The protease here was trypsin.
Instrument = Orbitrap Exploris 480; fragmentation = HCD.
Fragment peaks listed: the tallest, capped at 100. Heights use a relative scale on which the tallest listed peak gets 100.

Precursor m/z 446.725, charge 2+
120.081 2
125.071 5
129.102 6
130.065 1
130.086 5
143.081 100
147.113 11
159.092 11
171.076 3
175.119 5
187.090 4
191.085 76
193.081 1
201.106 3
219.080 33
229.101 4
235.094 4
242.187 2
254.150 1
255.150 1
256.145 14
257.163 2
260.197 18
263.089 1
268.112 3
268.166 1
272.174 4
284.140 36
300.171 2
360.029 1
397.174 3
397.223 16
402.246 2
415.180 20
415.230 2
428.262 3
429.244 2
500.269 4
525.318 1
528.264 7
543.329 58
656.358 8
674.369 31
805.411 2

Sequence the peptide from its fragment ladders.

The precursor ion at m/z 446.725 carries charge 2+, so its neutral mass is 891.435 Da.

Beginning at water plus a proton (19.018), read the y ions from the C-terminus:
y1 147.113: +128.095 = K
y2 260.197: +113.084 = L/I
y4 543.329: +283.132 = possibly P + W (order not shown)
y5 674.369: +131.040 = M
y6 805.411: +131.042 = M
Last y ion to MH+: 87.03 = S

From these steps alone: SMM<283.132>LK. Leu and Ile weigh the same, so both are written L.

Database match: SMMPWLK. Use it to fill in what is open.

283.132: PW, 283.132 by calculation
The peptide's calculated mass is 891.435 Da.

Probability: 0.98
Fragment annotation: 147.113 y1 | 260.197 y2 | 543.329 y4 | 674.369 y5 | 805.411 y6 | 219.080 b2 | 129.102 y1-18 | 130.086 y1-17 | 242.187 y2-18 | 525.318 y4-18 | 191.085 a2 | 201.106 MP-28 internal | 229.101 MP internal | 235.094 MM-28 internal | 256.145 PW-28 internal | 263.089 MM internal | 272.174 WL-28 internal | 284.140 PW internal | 300.171 WL internal | 397.223 PWL internal | 415.180 MPW internal | 528.264 MPWL internal | 159.092 imm(W)